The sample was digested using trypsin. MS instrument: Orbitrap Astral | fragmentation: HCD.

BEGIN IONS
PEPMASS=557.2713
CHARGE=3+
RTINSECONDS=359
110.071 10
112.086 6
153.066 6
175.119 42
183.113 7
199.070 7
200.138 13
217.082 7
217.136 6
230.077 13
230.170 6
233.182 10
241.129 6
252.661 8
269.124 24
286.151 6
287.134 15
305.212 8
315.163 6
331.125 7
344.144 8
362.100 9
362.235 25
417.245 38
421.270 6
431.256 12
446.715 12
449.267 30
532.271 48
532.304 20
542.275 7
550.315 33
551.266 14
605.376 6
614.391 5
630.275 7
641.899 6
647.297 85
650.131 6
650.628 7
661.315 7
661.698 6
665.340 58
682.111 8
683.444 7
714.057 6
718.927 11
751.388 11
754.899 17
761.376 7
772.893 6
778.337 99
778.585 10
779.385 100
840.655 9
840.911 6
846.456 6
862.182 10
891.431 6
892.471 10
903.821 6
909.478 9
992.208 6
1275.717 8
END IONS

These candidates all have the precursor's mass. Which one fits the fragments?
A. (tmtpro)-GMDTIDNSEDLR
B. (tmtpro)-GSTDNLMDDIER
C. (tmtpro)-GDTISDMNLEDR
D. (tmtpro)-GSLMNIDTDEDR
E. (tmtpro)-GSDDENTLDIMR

B, namely (tmtpro)-GSTDNLMDDIER. The counts of b and y ions that match are 3 for A, 12 for B, 3 for C, 3 for D and 3 for E.

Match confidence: 99%
Labelled peaks: 112.086 -> imm(R-NH3) | 175.119 -> y1 | 199.070 -> int. TD-H2O | 217.082 -> int. TD | 230.077 -> int. DN | 286.151 -> y2-H2O | 287.134 -> y2-NH3 | 305.212 -> whole tag | 331.125 -> int. TDN | 344.144 -> int. DDI | 362.100 -> int. MDD | 362.235 -> b1 | 417.245 -> y3 | 421.270 -> a2 | 431.256 -> b2-H2O | 449.267 -> b2 | 532.271 -> y4 | 532.304 -> b3-H2O | 550.315 -> b3 | 551.266 -> p-H2O+++ | 630.275 -> y5-NH3 | 647.297 -> y5 | 665.340 -> b4 | 751.388 -> a5 | 761.376 -> b5-H2O | 778.337 -> y6 | 779.385 -> b5 | 891.431 -> y7 | 892.471 -> b6